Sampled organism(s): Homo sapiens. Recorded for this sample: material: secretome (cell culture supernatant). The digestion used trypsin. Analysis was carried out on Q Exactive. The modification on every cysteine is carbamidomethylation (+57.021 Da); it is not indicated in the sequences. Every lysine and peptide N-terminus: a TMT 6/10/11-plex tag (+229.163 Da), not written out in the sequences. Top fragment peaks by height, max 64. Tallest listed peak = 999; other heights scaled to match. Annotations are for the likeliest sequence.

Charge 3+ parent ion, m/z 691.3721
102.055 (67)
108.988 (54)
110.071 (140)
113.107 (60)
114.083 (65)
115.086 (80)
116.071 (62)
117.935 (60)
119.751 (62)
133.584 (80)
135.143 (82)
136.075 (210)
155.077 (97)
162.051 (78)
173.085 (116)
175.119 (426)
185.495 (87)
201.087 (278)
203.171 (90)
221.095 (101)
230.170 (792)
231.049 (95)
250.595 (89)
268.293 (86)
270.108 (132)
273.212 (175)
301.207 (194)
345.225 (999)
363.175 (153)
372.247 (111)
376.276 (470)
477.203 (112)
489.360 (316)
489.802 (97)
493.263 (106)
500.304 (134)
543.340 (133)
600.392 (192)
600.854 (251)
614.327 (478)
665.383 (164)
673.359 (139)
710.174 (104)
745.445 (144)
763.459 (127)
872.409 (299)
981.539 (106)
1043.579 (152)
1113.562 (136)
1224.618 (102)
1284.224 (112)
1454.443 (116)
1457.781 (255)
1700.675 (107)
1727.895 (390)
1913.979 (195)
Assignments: y1 +R (175.119), y3 +LG (345.225), y6 +PGD (614.327), y8 +EE (872.409), y11 +IKD (1457.781), b1 +A (301.207), b2 +A (372.247), b3 +Q (500.304), b6 2+ +DIK (543.340), b7 2+ +D (600.854), b12 (1727.895), a1 (273.212), int(PGD) (270.108), Imm-E (102.055), intact tag (230.170)
Candidate sequences:
- AAQDIKDEEPGDLGR (99%)
Modifications: only the fixed ones; Molecular formula: C82[13C]8H148N22[15N]2O31; Error: -0.3 ppm; Cleavages seen: 9 of 14; From protein: Death-inducer obliterator 1 (DIDO1, Q9BTC0); Organism: Homo sapiens; Observed mass: 2071.094 Da; Residues the ladder does not order: I5-K6, P10-D12, L13-G14